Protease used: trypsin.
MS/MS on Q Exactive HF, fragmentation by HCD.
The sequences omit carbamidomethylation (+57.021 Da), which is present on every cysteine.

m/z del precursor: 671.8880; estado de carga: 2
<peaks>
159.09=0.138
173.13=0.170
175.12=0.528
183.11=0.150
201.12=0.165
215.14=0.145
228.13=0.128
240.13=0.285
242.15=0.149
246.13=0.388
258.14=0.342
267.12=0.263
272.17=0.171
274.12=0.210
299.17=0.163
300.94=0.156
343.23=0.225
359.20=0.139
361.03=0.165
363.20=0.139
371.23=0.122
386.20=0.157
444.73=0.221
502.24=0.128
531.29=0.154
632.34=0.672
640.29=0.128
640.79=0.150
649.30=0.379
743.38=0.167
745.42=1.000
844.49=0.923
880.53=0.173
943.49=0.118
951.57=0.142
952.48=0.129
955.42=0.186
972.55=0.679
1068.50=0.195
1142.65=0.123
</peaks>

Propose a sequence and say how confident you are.
LSGLQVITTASPR
Conf.: almost certain

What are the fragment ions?
745.42 = y(7)+; 844.49 = y(8)+; 972.55 = y(9)+; 632.34 = y(6)+; 175.12 = y(1)+; 258.14 = b(3)+; 240.13 = b(3)-H2O+; 343.23 = a(4)+; 272.17 = y(2)+; 173.13 = a(2)+; 201.12 = b(2)+; 299.17 = GLQ internal; 386.20 = SGLQ internal; 531.29 = y(5)+; 183.11 = b(2)-H2O+; 242.15 = LQ internal; 215.14 = IT internal; 359.20 = y(3)+; 228.13 = QV internal; 1142.65 = y(11)+; 371.23 = b(4)+

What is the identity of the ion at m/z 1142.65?
That's y(11)+ at m/z 1142.65, in other words the last 11 residues (GLQVITTASPR), charge 1+.

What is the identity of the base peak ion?
The m/z 745.42 peak is y(7)+, meaning the last 7 residues (ITTASPR), charge 1+.